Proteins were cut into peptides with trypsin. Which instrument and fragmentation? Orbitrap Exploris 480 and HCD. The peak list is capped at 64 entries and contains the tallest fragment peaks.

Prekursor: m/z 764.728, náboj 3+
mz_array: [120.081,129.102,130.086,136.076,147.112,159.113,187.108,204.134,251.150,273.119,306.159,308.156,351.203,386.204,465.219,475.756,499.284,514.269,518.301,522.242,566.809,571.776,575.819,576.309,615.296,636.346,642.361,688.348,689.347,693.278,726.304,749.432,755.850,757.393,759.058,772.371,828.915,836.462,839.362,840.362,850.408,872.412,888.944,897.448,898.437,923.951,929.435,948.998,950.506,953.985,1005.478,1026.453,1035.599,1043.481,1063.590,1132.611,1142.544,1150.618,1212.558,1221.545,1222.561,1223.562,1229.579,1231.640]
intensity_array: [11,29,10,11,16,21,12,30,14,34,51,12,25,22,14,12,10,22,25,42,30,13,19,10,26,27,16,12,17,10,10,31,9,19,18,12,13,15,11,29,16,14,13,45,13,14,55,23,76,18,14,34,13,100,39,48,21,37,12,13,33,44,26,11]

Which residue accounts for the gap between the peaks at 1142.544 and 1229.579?
A residue mass of 87.032, that of serine (S), matches the observed gap of 87.035.

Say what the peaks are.
y1 = 147.11, y2 = 204.13, y3 = 351.20, y4 = 514.27, y5 = 642.36, y6 = 757.39, y7 = 872.41, y8 = 929.44, y8^2 = 465.22, y9 = 1043.48, y9^2 = 522.24, y10 = 1142.54, y10^2 = 571.78, y11 = 1229.58, y11^2 = 615.30, y15^2 = 772.37, y16^2 = 828.92, y17^2 = 897.45, y18^2 = 953.99, b3 = 273.12, b4 = 386.20, b5 = 499.28, b6 = 636.35, b7 = 749.43, b8 = 836.46, b10 = 950.51, b10^2 = 475.76, b11 = 1063.59, b12 = 1150.62, b12^2 = 575.82, y1-H2O = 129.10, y1-NH3 = 130.09, y2-NH3 = 187.11, y9-NH3 = 1026.45, y11-NH3 = 1212.56, b12-H2O = 1132.61, b12-H2O^2 = 566.81, a11 = 1035.60, precursor-NH3^3 = 759.06, internal LH = 251.15, F immonium = 120.08, Y immonium = 136.08

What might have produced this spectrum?
TGNLLHLSGGISVNGDDKYFGK
ID confidence: very high

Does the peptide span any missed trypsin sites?
1; cleavage was missed after K18.